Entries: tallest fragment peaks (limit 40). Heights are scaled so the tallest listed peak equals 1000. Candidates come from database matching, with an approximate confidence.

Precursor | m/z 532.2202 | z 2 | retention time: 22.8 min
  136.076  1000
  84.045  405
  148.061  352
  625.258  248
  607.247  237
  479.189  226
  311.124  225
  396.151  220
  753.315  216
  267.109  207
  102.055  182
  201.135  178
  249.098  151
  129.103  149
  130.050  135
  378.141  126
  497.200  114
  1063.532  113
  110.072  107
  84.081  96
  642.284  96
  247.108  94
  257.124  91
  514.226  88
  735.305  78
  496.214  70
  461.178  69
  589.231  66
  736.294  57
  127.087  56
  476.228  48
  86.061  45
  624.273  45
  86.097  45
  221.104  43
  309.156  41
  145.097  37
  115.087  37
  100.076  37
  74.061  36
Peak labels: imm(T) = 74.061; imm(E-H2O) = 84.045; a1 = 102.055; imm(H) = 110.072; y1-H2O = 130.050; imm(Y) = 136.076; y1 = 148.061; internal QQ = 257.124; b2 = 267.109; y2 = 311.124; b3-H2O = 378.141; b3 = 396.151; b4-H2O = 479.189; internal HETQ = 496.214; b4 = 497.200; b5-H2O = 607.247; b5 = 625.258; b6-H2O = 735.305; b6-NH3 = 736.294; b6 = 753.315
Hits:
1) EHETQQYE - 98%
Modifications: none
Molecular formula: C44H62N12O19
Monoisotopic mass: 1062.4254 Da
Share of listed intensity explained: 74%
Bonds covered: 6 of 7
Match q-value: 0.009
Source protein: Ameloblastin (AMBN, Q9NP70)
Organism: Homo sapiens
Order not shown by the fragments: E1-H2

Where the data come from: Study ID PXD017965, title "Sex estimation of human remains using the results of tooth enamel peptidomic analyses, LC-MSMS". Sample organism: Homo sapiens. Sample details: material: tooth enamel (archaeological remains). Measurement was carried out with no protease digestion. The instrument used was Q Exactive.